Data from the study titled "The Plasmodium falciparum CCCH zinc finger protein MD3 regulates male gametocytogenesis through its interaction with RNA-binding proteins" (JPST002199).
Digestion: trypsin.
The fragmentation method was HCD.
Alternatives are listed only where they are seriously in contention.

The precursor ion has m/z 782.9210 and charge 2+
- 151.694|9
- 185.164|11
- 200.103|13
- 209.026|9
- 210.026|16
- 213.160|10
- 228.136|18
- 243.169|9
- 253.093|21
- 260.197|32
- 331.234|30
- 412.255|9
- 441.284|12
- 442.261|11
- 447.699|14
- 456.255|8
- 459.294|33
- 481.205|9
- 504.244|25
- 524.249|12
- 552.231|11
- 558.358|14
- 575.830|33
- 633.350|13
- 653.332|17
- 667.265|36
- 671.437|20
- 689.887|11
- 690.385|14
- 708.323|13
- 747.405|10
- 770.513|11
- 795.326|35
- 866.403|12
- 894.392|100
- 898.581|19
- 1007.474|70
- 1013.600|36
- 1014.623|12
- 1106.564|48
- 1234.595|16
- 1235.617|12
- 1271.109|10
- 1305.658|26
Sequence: ADIDHDQVLVQAIK
Confidence: 99%
Alternative assignments: none close
Chemical formula: C68H113N19O23; Calculated monoisotopic mass: 1563.8257 Da; Precursor mass error: +1.1 ppm; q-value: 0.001
What each peak is: 185.16 (int. VL-28) | 200.10 (int. QA) | 213.16 (int. VL) | 228.14 (int. QV) | 243.17 (y2-17) | 253.09 (int. DH) | 260.20 (y2) | 331.23 (y3) | 412.26 (int. LVQA) | 441.28 (y8-17^2) | 442.26 (y4-17) | 447.70 (b8^2) | 459.29 (y4) | 481.21 (int. DIDH) | 504.24 (b9^2) | 524.25 (a5) | 552.23 (b5) | 558.36 (y5) | 575.83 (y10^2) | 633.35 (y11^2) | 653.33 (b12^2) | 667.27 (b6) | 671.44 (y6) | 689.89 (y12^2) | 690.39 (y12^2 iso1) | 747.41 (y13^2) | 770.51 (y7) | 795.33 (b7) | 866.40 (a8) | 894.39 (b8) | 898.58 (y8) | 1007.47 (b9) | 1013.60 (y9) | 1106.56 (b10) | 1234.60 (b11) | 1305.66 (b12)